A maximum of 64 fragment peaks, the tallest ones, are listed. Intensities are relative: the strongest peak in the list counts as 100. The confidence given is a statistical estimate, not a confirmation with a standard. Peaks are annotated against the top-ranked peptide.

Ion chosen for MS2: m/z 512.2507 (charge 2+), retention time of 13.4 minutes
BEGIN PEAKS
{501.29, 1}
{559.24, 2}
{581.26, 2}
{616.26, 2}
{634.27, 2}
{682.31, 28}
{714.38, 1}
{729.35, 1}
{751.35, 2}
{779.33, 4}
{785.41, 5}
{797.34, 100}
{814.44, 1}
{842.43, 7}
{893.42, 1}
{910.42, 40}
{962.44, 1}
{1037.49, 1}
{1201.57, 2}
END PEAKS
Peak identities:
y5: 581.26
y6 +T: 682.31
y7 +D: 797.34
y8 +I: 910.42
b6: 714.38
b7 +A: 785.41
b8 +G: 842.43
y7-H2O: 779.33
a8: 814.44
First choice: IIDTRDAGY
Match probability: 99%
Next best: -
Elemental formula: C44H70N12O16 | Share of listed intensity explained: 93% | Bonds covered: 7 of 8 | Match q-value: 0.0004 | Source protein: Filamin-A (FLNA, P21333) | Protein's organism: Homo sapiens | Observed mass: 1022.487 Da | Order taken from the database: R5-D6

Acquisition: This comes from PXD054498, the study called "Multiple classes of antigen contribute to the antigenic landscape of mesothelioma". The sample was taken from Homo sapiens. There was no protease digestion in this experiment. Spectra were acquired on Bruker Daltonics timsTOF series.